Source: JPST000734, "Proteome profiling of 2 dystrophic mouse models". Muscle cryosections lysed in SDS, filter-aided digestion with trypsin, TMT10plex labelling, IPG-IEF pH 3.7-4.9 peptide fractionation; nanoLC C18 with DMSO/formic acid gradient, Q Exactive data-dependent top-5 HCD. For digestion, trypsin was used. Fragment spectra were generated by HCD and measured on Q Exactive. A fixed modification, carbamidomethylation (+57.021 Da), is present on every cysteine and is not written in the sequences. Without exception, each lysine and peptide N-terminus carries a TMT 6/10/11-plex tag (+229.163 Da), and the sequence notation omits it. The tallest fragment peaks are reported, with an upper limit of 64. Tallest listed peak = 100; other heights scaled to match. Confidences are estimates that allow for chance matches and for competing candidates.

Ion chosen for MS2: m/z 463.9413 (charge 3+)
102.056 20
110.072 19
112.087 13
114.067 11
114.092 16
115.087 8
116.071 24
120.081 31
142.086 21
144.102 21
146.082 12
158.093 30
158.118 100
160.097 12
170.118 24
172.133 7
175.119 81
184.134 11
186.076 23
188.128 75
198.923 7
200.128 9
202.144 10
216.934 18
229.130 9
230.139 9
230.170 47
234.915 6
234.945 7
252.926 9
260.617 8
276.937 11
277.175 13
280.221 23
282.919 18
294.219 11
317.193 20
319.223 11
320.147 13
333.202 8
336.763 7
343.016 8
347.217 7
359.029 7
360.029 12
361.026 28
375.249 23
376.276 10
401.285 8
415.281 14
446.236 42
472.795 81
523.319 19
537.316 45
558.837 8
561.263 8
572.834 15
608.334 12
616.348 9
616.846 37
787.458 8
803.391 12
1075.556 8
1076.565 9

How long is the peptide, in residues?
Length: 8 residues.

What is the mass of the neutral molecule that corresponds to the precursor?
Mass (neutral) 1388.802 Da, computed as (m/z − 1.00728) × 3.

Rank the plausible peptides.
1. KLEDEAAR (very high)

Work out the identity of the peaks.
175.119 = y1 | 317.193 = y3 | 446.236 = y4 | 561.263 = y5 | 803.391 = y7 | 294.219 = b1++ | 415.281 = b3++ | 472.795 = b4++ | 537.316 = b5++ | 572.834 = b6++ | 158.093 = y1-NH3 | 229.130 = y2-NH3 | 102.056 = imm E | 112.087 = imm R-NH3 | 230.170 = intact tag

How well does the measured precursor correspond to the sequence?
The theoretical m/z is 463.9416, which gives an error of -0.6 ppm.